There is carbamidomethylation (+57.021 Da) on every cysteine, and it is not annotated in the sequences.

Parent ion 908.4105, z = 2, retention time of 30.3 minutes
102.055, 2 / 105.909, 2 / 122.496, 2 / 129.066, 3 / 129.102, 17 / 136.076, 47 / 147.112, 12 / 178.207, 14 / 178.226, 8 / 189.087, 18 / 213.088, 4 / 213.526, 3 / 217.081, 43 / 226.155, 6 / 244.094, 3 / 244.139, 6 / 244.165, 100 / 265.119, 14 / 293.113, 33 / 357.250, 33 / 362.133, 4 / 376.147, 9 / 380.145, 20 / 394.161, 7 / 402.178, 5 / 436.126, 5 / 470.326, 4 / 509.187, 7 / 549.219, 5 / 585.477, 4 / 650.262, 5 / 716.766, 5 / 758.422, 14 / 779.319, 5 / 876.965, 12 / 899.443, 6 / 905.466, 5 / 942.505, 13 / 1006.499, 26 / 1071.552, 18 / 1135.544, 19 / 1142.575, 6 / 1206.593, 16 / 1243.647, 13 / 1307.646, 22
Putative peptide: SEYETAETM(ox)CQILPK, 99%
PTMs: oxidation on M9
Calculated monoisotopic mass: 1814.8067 Da
Error: -0.1 ppm
Matched intensity: 87%
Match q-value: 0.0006
Observed mass: 1814.806 Da
Termini: one end was not made by the enzyme
Order not shown by the fragments: S1-E2, C10-Q11
Explained peaks:
immonium E	102.055
y1-H2O	129.102
immonium Y	136.076
y1	147.112
a2	189.087
b2	217.081
y2-H2O	226.155
y2	244.165
internal EY-CO	265.119
internal EY	293.113
y3	357.250
b3-H2O	362.133
internal YET-H2O	376.147
b3	380.145
internal YET	394.161
internal CQI	402.178
internal M(ox)CQ	436.126
y4	470.326
b4	509.187
internal M(ox)CQI	549.219
y6	758.422
y7	905.466
y8-CH4SO	942.505
y8	1006.499
y9-CH4SO	1071.552
y9	1135.544
y10-CH4SO	1142.575
y10	1206.593
y11-CH4SO	1243.647
y11	1307.646

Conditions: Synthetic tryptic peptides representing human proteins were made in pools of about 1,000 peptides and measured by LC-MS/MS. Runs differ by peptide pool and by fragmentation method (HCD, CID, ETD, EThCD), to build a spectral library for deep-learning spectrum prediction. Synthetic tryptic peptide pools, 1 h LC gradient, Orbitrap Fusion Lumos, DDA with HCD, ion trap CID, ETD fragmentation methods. Which fragmentation method? HCD. Origin: chemical peptide synthesis.